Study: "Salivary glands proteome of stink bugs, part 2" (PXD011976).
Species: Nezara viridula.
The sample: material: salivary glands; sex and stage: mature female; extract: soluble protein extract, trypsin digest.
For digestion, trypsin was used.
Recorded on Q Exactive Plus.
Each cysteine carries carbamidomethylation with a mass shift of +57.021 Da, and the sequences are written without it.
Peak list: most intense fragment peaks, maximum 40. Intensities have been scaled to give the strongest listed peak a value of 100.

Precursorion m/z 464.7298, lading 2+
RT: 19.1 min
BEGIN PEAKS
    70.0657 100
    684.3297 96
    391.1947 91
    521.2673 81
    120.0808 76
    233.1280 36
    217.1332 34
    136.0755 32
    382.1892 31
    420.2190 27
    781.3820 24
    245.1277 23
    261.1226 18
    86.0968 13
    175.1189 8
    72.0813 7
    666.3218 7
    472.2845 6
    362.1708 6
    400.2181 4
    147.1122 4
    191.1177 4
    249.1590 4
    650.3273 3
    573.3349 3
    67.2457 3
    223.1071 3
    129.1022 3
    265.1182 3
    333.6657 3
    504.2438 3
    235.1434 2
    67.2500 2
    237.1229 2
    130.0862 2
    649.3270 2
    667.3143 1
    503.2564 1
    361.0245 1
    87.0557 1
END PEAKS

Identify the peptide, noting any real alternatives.
FPYTGSTR, secure, 99%

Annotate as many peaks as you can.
{"y1": 175.1189, "y4": 420.2190, "y5": 521.2673, "y6": 684.3297, "y7": 781.3820, "y7++": 391.1947, "b2": 245.1277, "y5-H2O": 503.2564, "y5-NH3": 504.2438, "y6-H2O": 666.3218, "y6-H2O++": 333.6657, "y7-H2O++": 382.1892, "a2": 217.1332, "internal PY-CO": 233.1280, "internal YT-CO": 237.1229, "internal PY": 261.1226, "internal YT": 265.1182, "internal PYT": 362.1708, "Imm-P": 70.0657, "Imm-F": 120.0808, "Imm-Y": 136.0755}

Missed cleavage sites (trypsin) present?
No site was missed.